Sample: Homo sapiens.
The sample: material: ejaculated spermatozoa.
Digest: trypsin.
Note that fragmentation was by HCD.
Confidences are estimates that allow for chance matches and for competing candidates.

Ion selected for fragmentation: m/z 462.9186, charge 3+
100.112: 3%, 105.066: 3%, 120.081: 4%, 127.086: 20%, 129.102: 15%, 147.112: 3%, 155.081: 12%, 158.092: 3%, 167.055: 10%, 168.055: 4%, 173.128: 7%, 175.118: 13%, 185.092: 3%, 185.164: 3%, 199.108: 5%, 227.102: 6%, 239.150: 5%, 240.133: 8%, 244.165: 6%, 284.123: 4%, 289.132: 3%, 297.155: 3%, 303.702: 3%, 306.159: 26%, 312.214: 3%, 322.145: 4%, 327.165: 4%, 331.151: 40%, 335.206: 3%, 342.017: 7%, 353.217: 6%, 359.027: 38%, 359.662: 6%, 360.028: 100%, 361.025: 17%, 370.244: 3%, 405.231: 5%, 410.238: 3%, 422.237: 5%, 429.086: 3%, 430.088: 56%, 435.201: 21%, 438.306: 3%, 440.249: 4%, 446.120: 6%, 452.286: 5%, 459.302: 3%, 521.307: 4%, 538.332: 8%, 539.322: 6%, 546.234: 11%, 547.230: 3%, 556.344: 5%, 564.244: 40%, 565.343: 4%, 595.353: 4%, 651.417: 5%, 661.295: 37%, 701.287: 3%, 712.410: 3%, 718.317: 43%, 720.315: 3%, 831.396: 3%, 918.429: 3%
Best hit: QKIVSIGPEEMR, 99%
Formula: C59H103N17O19S
Share of listed intensity explained: 51%
Source protein: Fibronectin type III domain-containing protein 8 (FNDC8, Q8TC99)
Organism: Homo sapiens
Observed mass: 1385.734 Da
Residues the ladder does not order: Q1-I3
Labelled peaks: 175.12 is y(1), 306.16 is y(2), 435.20 is y(3), 564.24 is y(4), 661.30 is y(5), 331.15 is y(5)++, 718.32 is y(6), 359.66 is y(6)++, 831.40 is y(7), 918.43 is y(8), 370.24 is b(3), 556.34 is b(5), 158.09 is y(1)-NH3, 289.13 is y(2)-NH3, 546.23 is y(4)-H2O, 322.15 is y(5)-H2O++, 701.29 is y(6)-NH3, 239.15 is b(2)-H2O, 240.13 is b(2)-NH3, 120.08 is b(2)-H2O++, 353.22 is b(3)-NH3, 452.29 is b(4)-NH3, 538.33 is b(5)-H2O, 539.32 is b(5)-NH3, 651.42 is b(6)-H2O, 127.09 is internal-GP-CO, 155.08 is internal-GP, 199.11 is internal-PE-CO, 227.10 is internal-PE, 284.12 is internal-GPE